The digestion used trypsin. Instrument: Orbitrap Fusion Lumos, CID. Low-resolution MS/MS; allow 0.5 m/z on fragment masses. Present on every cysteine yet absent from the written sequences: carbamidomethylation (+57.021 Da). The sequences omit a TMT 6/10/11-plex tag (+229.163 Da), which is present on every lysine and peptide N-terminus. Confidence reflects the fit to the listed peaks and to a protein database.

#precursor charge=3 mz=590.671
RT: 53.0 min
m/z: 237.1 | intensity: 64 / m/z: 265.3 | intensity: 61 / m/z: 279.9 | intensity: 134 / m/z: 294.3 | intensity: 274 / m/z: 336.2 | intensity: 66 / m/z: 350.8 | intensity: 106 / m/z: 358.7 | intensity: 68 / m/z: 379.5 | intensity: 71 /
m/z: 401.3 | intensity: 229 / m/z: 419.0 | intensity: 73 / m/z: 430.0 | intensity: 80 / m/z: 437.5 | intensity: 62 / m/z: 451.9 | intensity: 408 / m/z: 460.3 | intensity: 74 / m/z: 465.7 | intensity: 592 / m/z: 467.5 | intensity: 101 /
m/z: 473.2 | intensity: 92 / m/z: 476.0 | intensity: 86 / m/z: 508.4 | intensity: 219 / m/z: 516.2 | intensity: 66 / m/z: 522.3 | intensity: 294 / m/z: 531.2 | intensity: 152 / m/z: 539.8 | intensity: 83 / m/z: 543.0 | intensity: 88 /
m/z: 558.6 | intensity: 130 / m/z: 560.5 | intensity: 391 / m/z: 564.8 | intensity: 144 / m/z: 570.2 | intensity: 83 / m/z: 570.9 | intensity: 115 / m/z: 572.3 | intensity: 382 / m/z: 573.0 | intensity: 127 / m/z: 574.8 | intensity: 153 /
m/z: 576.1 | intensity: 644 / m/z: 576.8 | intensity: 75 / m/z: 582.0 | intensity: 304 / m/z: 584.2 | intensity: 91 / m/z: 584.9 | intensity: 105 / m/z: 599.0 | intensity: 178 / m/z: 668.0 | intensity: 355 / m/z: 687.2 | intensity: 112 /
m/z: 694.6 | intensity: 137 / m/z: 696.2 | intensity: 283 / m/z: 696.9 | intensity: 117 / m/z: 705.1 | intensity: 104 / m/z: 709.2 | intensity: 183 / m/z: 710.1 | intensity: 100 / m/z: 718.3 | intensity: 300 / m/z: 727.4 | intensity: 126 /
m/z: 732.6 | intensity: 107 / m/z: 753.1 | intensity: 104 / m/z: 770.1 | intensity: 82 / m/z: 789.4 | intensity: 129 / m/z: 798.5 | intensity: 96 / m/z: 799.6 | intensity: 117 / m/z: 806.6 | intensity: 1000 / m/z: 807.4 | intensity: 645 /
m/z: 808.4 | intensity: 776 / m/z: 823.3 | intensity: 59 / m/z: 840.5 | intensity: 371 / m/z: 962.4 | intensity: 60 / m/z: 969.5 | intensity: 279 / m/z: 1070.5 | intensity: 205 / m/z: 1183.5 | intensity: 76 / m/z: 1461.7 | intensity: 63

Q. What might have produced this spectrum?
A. KITEIQYTCR
Confidence: 99%

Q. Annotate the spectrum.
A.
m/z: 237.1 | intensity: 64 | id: ? / m/z: 265.3 | intensity: 61 | id: ? / m/z: 279.9 | intensity: 134 | id: ? / m/z: 294.3 | intensity: 274 | id: b1^2+ / m/z: 336.2 | intensity: 66 | id: ? / m/z: 350.8 | intensity: 106 | id: b2^2+ / m/z: 358.7 | intensity: 68 | id: ? / m/z: 379.5 | intensity: 71 | id: ? /
m/z: 401.3 | intensity: 229 | id: b3^2+ / m/z: 419.0 | intensity: 73 | id: ? / m/z: 430.0 | intensity: 80 | id: ? / m/z: 437.5 | intensity: 62 | id: ? / m/z: 451.9 | intensity: 408 | id: ? / m/z: 460.3 | intensity: 74 | id: ? / m/z: 465.7 | intensity: 592 | id: b4^2+ / m/z: 467.5 | intensity: 101 | id: ? /
m/z: 473.2 | intensity: 92 | id: ? / m/z: 476.0 | intensity: 86 | id: ? / m/z: 508.4 | intensity: 219 | id: ? / m/z: 516.2 | intensity: 66 | id: ? / m/z: 522.3 | intensity: 294 | id: b5^2+ / m/z: 531.2 | intensity: 152 | id: ? / m/z: 539.8 | intensity: 83 | id: ? / m/z: 543.0 | intensity: 88 | id: ? /
m/z: 558.6 | intensity: 130 | id: ? / m/z: 560.5 | intensity: 391 | id: ? / m/z: 564.8 | intensity: 144 | id: ? / m/z: 570.2 | intensity: 83 | id: ? / m/z: 570.9 | intensity: 115 | id: ? / m/z: 572.3 | intensity: 382 | id: ? / m/z: 573.0 | intensity: 127 | id: ? / m/z: 574.8 | intensity: 153 | id: ? /
m/z: 576.1 | intensity: 644 | id: ? / m/z: 576.8 | intensity: 75 | id: ? / m/z: 582.0 | intensity: 304 | id: ? / m/z: 584.2 | intensity: 91 | id: ? / m/z: 584.9 | intensity: 105 | id: p-H2O^3+ / m/z: 599.0 | intensity: 178 | id: y4 / m/z: 668.0 | intensity: 355 | id: b7^2+ / m/z: 687.2 | intensity: 112 | id: ? /
m/z: 694.6 | intensity: 137 | id: ? / m/z: 696.2 | intensity: 283 | id: ? / m/z: 696.9 | intensity: 117 | id: ? / m/z: 705.1 | intensity: 104 | id: ? / m/z: 709.2 | intensity: 183 | id: ? / m/z: 710.1 | intensity: 100 | id: ? / m/z: 718.3 | intensity: 300 | id: b8^2+ / m/z: 727.4 | intensity: 126 | id: y5 /
m/z: 732.6 | intensity: 107 | id: ? / m/z: 753.1 | intensity: 104 | id: ? / m/z: 770.1 | intensity: 82 | id: ? / m/z: 789.4 | intensity: 129 | id: b9-H2O^2+ / m/z: 798.5 | intensity: 96 | id: b9^2+ / m/z: 799.6 | intensity: 117 | id: ? / m/z: 806.6 | intensity: 1000 | id: ? / m/z: 807.4 | intensity: 645 | id: ? /
m/z: 808.4 | intensity: 776 | id: ? / m/z: 823.3 | intensity: 59 | id: y6-NH3 / m/z: 840.5 | intensity: 371 | id: y6 / m/z: 962.4 | intensity: 60 | id: ? / m/z: 969.5 | intensity: 279 | id: y7 / m/z: 1070.5 | intensity: 205 | id: y8 / m/z: 1183.5 | intensity: 76 | id: y9 / m/z: 1461.7 | intensity: 63 | id: ?

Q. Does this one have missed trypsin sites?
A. The chain stayed uncut after K1, which makes 1.

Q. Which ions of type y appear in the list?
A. y4, y5, y6, y7, y8 and y9.

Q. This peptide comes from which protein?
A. Isoform 3 of Dystonin (DST, Q03001-3), residues 1322 to 1331.